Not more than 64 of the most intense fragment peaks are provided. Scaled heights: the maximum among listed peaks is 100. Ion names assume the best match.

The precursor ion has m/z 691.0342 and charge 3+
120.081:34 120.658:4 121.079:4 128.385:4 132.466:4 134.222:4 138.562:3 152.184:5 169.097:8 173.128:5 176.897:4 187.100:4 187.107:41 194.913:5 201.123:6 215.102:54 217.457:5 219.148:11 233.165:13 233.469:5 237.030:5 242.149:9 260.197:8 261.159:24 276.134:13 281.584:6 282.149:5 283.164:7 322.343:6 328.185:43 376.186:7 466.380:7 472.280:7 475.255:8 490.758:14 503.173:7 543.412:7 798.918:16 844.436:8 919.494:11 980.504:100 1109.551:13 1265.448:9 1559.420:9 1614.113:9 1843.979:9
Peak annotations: 120.08 [immonium F]; 169.10 [int(PA)]; 187.11 [a2]; 215.10 [b2]; 233.17 [int(LF-CO)]; 242.15 [int(GAL)]; 261.16 [int(LF)]; 276.13 [y5-NH3++]; 328.19 [b3]; 475.26 [b4]; 490.76 [y9++]; 798.92 [y15++]; 980.50 [y9]; 1109.55 [y10]
Proposed peptide: DVLFVFGALEPAMLHQAGR (probable, 90%)
Modifications: none
Elemental formula: C95H147N25O25S
Calculated monoisotopic mass: 2070.0721 Da
Bonds covered: 5 of 18
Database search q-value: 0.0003
Protein: Alpha/beta hydrolase (THSYN_27610, A0A2K8UGT6)
Species: Candidatus Thiodictyon

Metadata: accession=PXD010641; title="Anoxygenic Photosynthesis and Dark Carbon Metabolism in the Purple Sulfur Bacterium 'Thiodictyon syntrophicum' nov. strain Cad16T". Biological source: Candidatus Thiodictyon syntrophicum str. Cad16. Experimental condition: strain: Cad16T; genome: GCA_002813775.1; material: cells from in situ dialysis bag culture; medium: autotrophic Pfennig's medium II; setting: Lake Cadagno chemocline, in situ. Enzyme used for proteolysis: trypsin. Instrument: Q Exactive; fragmentation: HCD.